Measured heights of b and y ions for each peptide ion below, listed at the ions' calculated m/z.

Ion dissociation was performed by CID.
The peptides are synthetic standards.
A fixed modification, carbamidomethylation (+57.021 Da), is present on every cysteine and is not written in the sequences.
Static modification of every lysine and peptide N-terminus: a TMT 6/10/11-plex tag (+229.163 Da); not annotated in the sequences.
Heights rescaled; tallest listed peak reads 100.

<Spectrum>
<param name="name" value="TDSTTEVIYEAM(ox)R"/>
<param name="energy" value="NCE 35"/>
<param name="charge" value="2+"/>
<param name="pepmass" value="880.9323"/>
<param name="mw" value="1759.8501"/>
<peak_mz>1586.746 1439.710 1430.647 1368.673 1315.620 1239.631 1228.588 1127.540 1076.567 963.483 897.450 864.415 798.381 735.372 685.297 634.325 533.277 446.245 393.191 331.218</peak_mz>
<h>15 15 8 54 69 15 8 8 77 38 15 46 15 15 23 15 15 100 15 15</h>
<assignment>"b12+" "b11+" "y12+" "b10+" "y11+" "b9+" "y10+" "y9+" "b8+" "b7+" "y7+" "b6+" "y6+" "b5+" "y5+" "b4+" "b3+" "b2+" "y3+" "b1+"</assignment>
</Spectrum>

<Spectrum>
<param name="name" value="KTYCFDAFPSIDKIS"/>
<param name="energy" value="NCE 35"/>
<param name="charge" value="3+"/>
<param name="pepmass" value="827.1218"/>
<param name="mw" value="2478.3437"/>
<peak_mz>1491.771 1344.702 1273.665 1206.693 1135.656 988.588 952.487 891.535 804.503 794.915 746.389 691.419 672.855 637.336 579.823 576.392 568.332 506.289 494.797</peak_mz>
<h>11 6 3 11 6 67 8 8 8 36 100 8 81 83 3 14 3 6 8</h>
<assignment>"b8+" "b7+" "b6+" "y9+" "y8+" "y7+" "b12++" "y6+" "y5+" "b9++" "b8++" "y4+" "b7++" "b6++" "b5++" "y3+" "y8++" "b4++" "y7++"</assignment>
</Spectrum>

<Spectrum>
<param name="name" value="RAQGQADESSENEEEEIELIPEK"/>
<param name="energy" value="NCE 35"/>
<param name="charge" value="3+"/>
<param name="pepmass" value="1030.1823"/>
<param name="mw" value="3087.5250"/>
<peak_mz>1457.794 1388.660 1357.135 1328.751 1244.088 1199.708 1187.546 1172.586 1131.004 1085.554 1070.666 1067.018 1066.483 1009.940 1002.497 958.981 957.582 956.511 945.419 880.898 841.484 828.539 816.377 751.855 715.455 694.834 602.371 585.367 543.281 505.318 479.295 478.759 376.276</peak_mz>
<h>1 1 2 1 100 2 71 1 44 2 4 12 19 22 2 7 15 5 10 5 1 7 5 2 18 2 73 1 1 3 1 8 10</h>
<assignment>"y10+" "b11+" "b22++" "y9+" "b20++" "y8+" "b19++" "b9+" "b18++" "b8+" "y7+" "y16++" "b17++" "b16++" "y15++" "y14++" "y6+" "b7+" "b15++" "b14++" "b6+" "y5+" "b13++" "b12++" "y4+" "b11++" "y3+" "b3+" "b8++" "y2+" "y6++" "b7++" "y1+"</assignment>
</Spectrum>

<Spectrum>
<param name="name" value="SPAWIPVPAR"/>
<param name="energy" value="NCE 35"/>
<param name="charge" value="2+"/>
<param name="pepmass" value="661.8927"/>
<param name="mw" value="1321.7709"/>
<peak_mz>1148.667 1006.583 980.577 909.531 881.508 838.493 784.456 671.371 652.414 539.330 503.795 485.292 442.277 343.209 326.711 317.202</peak_mz>
<h>8 100 29 2 3 11 54 26 44 51 2 11 1 11 15 40</h>
<assignment>"b9+" "y9+" "b7+" "y8+" "b6+" "y7+" "b5+" "b4+" "y6+" "y5+" "y9++" "b3+" "y4+" "y3+" "y6++" "b1+"</assignment>
</Spectrum>

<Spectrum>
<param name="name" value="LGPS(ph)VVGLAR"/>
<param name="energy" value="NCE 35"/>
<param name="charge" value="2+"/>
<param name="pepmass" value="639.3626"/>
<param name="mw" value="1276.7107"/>
<peak_mz>1103.606 1032.569 935.471 919.485 878.450 862.464 781.397 763.395 664.327 614.398 515.330 497.328 468.239 439.728 416.262 400.276 359.240 343.254 307.703 246.156</peak_mz>
<h>24 13 39 14 17 38 17 11 17 100 40 6 5 2 53 36 4 50 1 8</h>
<assignment>"b9+" "b8+" "y9+" "b7+" "y8+" "b6+" "y7+" "b5+" "b4+" "y6+" "y5+" "b3+" "y9++" "y8++" "y4+" "b2+" "y3+" "b1+" "y6++" "y2+"</assignment>
</Spectrum>

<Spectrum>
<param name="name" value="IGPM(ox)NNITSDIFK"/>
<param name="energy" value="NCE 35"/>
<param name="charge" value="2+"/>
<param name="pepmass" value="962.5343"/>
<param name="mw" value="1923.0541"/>
<peak_mz>1581.814 1548.793 1524.793 1401.724 1288.641 1280.705 1173.614 1166.662 1086.582 1052.619 985.534 939.535 872.450 838.487 791.411 762.900 758.407 751.455 644.364 640.856 636.428 523.344 497.328 400.276 376.276 343.254</peak_mz>
<h>22 11 6 8 46 9 3 13 5 14 7 43 7 22 8 3 5 17 2 3 100 33 1 13 27 21</h>
<assignment>"y12+" "b12+" "y11+" "b11+" "b10+" "y9+" "b9+" "y8+" "b8+" "y7+" "b7+" "y6+" "b6+" "y5+" "y12++" "y11++" "b5+" "y4+" "b4+" "y9++" "y3+" "y2+" "b3+" "b2+" "y1+" "b1+"</assignment>
</Spectrum>

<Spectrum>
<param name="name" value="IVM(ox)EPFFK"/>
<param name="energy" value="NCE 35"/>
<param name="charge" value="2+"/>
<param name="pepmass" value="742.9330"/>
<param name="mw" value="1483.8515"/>
<peak_mz>1142.612 1109.590 1043.543 962.522 896.508 815.453 767.465 718.401 670.413 589.358 571.810 523.344 522.275 442.323 384.236 376.276 343.254</peak_mz>
<h>27 9 17 6 15 2 100 47 9 11 2 14 1 36 1 19 44</h>
<assignment>"y7+" "b7+" "y6+" "b6+" "y5+" "b5+" "y4+" "b4+" "y3+" "b3+" "y7++" "y2+" "y6++" "b2+" "y4++" "y1+" "b1+"</assignment>
</Spectrum>

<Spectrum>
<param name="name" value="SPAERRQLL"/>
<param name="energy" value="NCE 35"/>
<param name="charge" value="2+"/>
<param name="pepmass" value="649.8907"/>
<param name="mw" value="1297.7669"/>
<peak_mz>982.579 926.537 885.526 814.489 770.436 685.447 614.335 584.343 529.346 527.801 491.793 485.292 463.772 443.267 414.255 385.722 373.245 343.227 317.202</peak_mz>
<h>11 3 3 2 9 80 94 100 20 26 23 9 19 10 2 2 3 3 21</h>
<assignment>"y8+" "b6+" "y7+" "y6+" "b5+" "y5+" "b4+" "b8++" "y4+" "b7++" "y8++" "b3+" "b6++" "y7++" "b2+" "b5++" "y3+" "y5++" "b1+"</assignment>
</Spectrum>

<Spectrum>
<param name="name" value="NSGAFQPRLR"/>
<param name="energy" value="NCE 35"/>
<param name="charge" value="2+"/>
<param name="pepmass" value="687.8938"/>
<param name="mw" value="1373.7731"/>
<peak_mz>1200.669 1087.585 1031.574 944.542 834.431 816.484 706.372 669.415 600.838 559.304 544.296 541.357 516.291 488.267 431.245 344.213 288.203</peak_mz>
<h>50 25 25 25 100 25 25 88 62 50 50 50 12 12 25 25 12</h>
<assignment>"b9+" "b8+" "y9+" "y8+" "b6+" "y6+" "b5+" "y5+" "b9++" "b4+" "b8++" "y4+" "y9++" "b3+" "b2+" "b1+" "y2+"</assignment>
</Spectrum>

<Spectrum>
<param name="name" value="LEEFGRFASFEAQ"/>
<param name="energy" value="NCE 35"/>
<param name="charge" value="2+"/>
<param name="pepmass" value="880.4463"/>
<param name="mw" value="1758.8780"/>
<peak_mz>1613.816 1542.779 1417.638 1413.736 1288.596 1266.668 1179.636 1159.553 1108.599 1012.485 961.530 955.463 807.412 805.429 771.893 748.408 707.372 633.838 601.339 590.322 581.257 554.803 481.269 472.297 343.254</peak_mz>
<h>3 4 9 3 8 3 5 12 2 7 5 1 64 3 100 5 13 5 13 4 1 2 4 10 4</h>
<assignment>"b12+" "b11+" "y12+" "b10+" "y11+" "b9+" "b8+" "y10+" "b7+" "y9+" "b6+" "y8+" "b12++" "b5+" "b11++" "b4+" "b10++" "b9++" "b3+" "b8++" "y5+" "b7++" "b6++" "b2+" "b1+"</assignment>
</Spectrum>